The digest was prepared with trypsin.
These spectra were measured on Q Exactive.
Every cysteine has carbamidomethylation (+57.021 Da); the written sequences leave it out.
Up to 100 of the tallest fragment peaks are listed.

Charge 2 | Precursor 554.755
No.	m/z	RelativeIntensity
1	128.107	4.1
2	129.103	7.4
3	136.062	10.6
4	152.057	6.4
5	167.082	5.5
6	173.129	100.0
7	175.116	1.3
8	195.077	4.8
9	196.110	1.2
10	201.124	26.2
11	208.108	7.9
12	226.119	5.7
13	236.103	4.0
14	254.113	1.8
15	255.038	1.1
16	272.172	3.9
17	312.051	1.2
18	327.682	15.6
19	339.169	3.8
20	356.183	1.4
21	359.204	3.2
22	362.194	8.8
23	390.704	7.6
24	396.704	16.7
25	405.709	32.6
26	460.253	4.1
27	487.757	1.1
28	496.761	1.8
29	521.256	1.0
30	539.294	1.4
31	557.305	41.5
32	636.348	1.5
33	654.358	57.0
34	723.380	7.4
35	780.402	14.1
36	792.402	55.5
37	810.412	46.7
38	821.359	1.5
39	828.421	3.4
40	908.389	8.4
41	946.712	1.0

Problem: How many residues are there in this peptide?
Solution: The peptide has 10 residues.

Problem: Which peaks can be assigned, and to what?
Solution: 272.172 (y2); 359.204 (y3); 460.253 (y4); 557.305 (y5); 654.358 (y6); 327.682 (y6^2+); 821.359 (y7); 908.389 (y8); 201.124 (b2); 539.294 (y5-H2O); 636.348 (y6-H2O); 723.380 (y7-H3PO4); 362.194 (y7-H3PO4^2+); 810.412 (y8-H3PO4); 405.709 (y8-H3PO4^2+); 173.129 (a2); 255.038 (int SS(+79.97))

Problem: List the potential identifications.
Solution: TVSS(+79.97)PPTSPR
Estimated confidence: firm

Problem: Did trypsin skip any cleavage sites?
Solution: Missed cleavages: none.

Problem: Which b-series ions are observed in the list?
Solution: b2.

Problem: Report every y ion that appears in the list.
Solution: y2, y3, y4, y5, y6, y7 and y8.